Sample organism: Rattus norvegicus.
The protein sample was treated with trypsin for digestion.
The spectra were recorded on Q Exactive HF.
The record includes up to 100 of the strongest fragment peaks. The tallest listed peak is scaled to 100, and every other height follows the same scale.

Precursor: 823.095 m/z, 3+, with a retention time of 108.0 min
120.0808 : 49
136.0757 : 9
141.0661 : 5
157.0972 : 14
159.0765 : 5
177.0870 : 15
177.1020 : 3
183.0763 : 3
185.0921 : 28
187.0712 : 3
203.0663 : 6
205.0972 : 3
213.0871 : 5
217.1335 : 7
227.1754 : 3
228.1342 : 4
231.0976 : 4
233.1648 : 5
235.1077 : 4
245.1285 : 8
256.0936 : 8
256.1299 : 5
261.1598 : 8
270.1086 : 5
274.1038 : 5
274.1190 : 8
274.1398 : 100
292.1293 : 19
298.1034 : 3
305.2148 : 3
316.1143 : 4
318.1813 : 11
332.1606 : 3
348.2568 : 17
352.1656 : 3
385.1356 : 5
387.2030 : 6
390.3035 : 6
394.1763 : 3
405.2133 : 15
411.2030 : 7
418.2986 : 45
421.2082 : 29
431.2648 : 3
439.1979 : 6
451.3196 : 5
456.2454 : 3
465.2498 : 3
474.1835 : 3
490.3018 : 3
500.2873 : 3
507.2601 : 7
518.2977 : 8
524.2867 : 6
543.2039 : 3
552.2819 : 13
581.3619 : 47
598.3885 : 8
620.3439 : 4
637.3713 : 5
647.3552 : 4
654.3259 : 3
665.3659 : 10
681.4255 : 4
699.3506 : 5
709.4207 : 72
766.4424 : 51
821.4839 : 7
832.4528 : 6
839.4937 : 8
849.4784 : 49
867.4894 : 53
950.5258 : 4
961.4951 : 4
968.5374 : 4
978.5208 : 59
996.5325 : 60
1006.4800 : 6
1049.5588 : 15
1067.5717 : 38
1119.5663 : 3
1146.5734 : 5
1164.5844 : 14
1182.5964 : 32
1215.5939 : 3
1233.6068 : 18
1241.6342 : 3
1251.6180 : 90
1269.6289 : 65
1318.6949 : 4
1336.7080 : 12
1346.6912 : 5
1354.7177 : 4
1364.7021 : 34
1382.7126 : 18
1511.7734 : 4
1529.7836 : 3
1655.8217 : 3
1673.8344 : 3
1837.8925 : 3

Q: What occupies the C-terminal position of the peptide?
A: That is alanine (A).

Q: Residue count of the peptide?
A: The peptide is 20 residues long.

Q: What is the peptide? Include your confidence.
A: [TMTpro]-IYQGTEADSIFSGFLIFPSA [99%]

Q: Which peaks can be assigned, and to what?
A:
177.09: y2
274.14: y3
421.21: y4
418.30: b1
581.36: b2
709.42: b3
766.44: b4
867.49: b5
996.53: b6
1067.57: b7
1182.60: b8
1269.63: b9
1382.71: b10
1529.78: b11
1673.83: b13
159.08: y2-H2O
256.13: y3-H2O
849.48: b5-H2O
978.52: b6-H2O
1049.56: b7-H2O
1164.58: b8-H2O
1251.62: b9-H2O
1364.70: b10-H2O
1511.77: b11-H2O
1655.82: b13-H2O
390.30: a1
681.43: a3
839.49: a5
968.54: a6
1241.63: a9
1354.72: a10
157.10: internal PS-CO
177.10: internal GF-CO
185.09: internal PS
187.07: internal AD
203.07: internal DS
205.10: internal GF
213.09: internal TE-H2O
217.13: internal FP-CO
227.18: internal LI
231.10: internal TE
233.16: internal IF-CO
235.11: internal FS
245.13: internal FP
256.09: internal ADS-H2O
261.16: internal IF
274.10: internal ADS
292.13: internal YQ
298.10: internal EAD-H2O
316.11: internal EAD
318.18: internal GFL
332.16: internal FPS
405.21: internal IFSG
431.26: internal GFLI
439.20: internal FSGF
120.08: immonium F
136.08: immonium Y
305.21: whole tag

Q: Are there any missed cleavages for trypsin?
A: No site was missed.

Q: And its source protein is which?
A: Complement C1q subcomponent subunit A (C1qa, P31720), residues 226 to 245.

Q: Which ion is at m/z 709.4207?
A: The ion b3 gives the peak at m/z 709.4207; it corresponds to the first 3 residues (IYQ), charge 1+.

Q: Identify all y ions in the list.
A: y2, y3 and y4.